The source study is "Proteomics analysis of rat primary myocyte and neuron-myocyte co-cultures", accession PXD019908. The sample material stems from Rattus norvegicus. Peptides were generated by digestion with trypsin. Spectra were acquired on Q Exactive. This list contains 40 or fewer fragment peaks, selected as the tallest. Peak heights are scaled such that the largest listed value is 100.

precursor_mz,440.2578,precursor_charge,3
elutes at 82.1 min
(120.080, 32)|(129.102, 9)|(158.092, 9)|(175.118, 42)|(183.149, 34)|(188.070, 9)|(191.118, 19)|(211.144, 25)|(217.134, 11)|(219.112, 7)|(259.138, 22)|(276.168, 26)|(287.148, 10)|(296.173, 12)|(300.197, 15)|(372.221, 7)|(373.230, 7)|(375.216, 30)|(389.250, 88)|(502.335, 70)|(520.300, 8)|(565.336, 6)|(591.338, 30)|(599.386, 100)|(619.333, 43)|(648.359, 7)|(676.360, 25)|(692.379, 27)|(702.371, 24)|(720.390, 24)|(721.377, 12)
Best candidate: AFRPFTPLITR
Assignment confidence: very high, 99%
Monoisotopic mass: 1317.7557 Da
Bonds covered: 8 of 10
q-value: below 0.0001
Protein match: Lipopolysaccharide-binding protein (Lbp, Q63313)
Residues: 320-330
Species: Rattus norvegicus
Observed mass: 1317.752 Da
Order not fixed by the main ion series: A1-F2, P4-F5
Interpreted peaks: y5 599.386, y3 389.250, y4 502.335, b5 619.333, y1 175.118, internal PL-CO 183.149, immonium F 120.080, b3 375.216, a5 591.338, y2 276.168, internal PL 211.144, b6-H2O 702.371, b6 720.390, y2-NH3 259.138, a2 191.118, y5 2+ 300.197, y1-NH3 158.092, y3-NH3 372.221, b2 219.112